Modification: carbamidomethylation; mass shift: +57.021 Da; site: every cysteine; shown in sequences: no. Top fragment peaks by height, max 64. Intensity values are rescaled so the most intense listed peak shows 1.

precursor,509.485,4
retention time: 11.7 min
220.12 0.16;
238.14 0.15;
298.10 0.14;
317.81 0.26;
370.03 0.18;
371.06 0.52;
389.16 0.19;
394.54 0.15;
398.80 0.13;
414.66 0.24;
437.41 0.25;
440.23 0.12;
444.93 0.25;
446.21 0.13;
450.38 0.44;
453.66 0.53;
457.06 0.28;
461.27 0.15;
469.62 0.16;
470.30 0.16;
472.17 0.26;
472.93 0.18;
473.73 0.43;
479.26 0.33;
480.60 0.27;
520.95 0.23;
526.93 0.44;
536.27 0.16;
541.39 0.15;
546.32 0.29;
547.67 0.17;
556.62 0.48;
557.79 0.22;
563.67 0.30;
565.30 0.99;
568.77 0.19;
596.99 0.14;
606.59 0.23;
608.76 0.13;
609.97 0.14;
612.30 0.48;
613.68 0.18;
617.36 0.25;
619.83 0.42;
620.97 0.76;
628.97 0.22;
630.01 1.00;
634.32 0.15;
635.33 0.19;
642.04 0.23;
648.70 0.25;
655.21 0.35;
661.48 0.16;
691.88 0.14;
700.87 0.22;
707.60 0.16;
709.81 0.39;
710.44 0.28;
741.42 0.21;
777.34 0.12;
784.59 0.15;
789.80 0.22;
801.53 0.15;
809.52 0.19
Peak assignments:
541.39	y5
741.42	y7 +SI
450.38	y9(2+) +AS
565.30	y11(2+) +ET
630.01	y12(2+) +E
709.81	y13(2+) +C
473.73	y13(3+)
789.80	y14(2+) +C
526.93	y14(3+)
617.36	b5
777.34	b6 +C
389.16	b6(2+)
453.66	b7(2+) +E
568.77	b9(2+) +ET
440.23	b4-17
Proposed peptide: KAEQCCEETASSISLHGK (confident)
Modifications: only the fixed ones
Matched intensity: 33%
Backbone bonds with an ion: 7 of 17
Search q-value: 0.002
Species: Homo sapiens
Precursor neutral mass: 2033.911 Da
Cleavage: one end was not made by the enzyme
Residues whose order the peaks leave open: K1-Q4, E8-T9, A10-S11, S12-I13, S14-K18

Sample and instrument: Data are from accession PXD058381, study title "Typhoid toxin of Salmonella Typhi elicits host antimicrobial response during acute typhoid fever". The material is from Homo sapiens. The sample: material: blood plasma, immunodepleted of 14 abundant proteins. Protease: trypsin. For these measurements the instrument was LTQ Orbitrap Elite and fragmentation was done by CID. Low-resolution MS/MS; allow 0.5 m/z on fragment masses.